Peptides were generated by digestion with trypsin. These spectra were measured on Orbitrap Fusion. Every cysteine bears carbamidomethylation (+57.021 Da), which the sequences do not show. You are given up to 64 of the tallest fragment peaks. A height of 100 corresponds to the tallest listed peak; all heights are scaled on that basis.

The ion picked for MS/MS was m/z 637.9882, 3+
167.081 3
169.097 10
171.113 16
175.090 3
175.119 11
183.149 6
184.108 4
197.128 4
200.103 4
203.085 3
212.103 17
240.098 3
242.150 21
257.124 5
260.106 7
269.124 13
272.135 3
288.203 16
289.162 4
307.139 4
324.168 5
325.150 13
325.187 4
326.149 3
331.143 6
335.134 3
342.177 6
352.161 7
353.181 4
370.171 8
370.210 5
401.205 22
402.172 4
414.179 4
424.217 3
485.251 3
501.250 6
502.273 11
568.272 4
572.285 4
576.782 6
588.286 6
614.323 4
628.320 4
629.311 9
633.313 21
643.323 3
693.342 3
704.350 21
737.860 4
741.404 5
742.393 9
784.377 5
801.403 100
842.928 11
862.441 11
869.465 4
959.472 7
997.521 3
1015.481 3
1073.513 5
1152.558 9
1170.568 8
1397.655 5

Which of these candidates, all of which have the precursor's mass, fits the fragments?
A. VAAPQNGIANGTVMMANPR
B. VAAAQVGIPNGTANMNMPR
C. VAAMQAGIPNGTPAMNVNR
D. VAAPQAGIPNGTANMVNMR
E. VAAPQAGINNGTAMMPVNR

Answer C: VAAMQAGIPNGTPAMNVNR.

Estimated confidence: almost certain
Annotation: 801.403 is y7; 401.205 is y7^2; 704.350 is y6; 633.313 is y5; 242.150 is b3; 212.103 is int. PN; 171.113 is b2; 269.124 is int. PNG; 175.119 is y1; 502.273 is y4; 169.097 is int. PA; 1152.558 is y11-H2O; 742.393 is b8; 629.311 is b7; 1170.568 is y11; 370.171 is int. PNGT; 260.106 is int. MQ; 959.472 is y9; 331.143 is int. AMQ; 501.250 is b5; 576.782 is y11-H2O^2; 784.377 is y7-NH3; 370.210 is int. QAGI; 1073.513 is y10; 257.124 is int. QAG; 572.285 is b6; 414.179 is int. PAMN; 200.103 is int. QA; 325.187 is int. IPN; 184.108 is int. PN-CO; 289.162 is y2; 203.085 is int. AM; 272.135 is y2-NH3; 175.090 is int. AM-CO; 485.251 is y4-NH3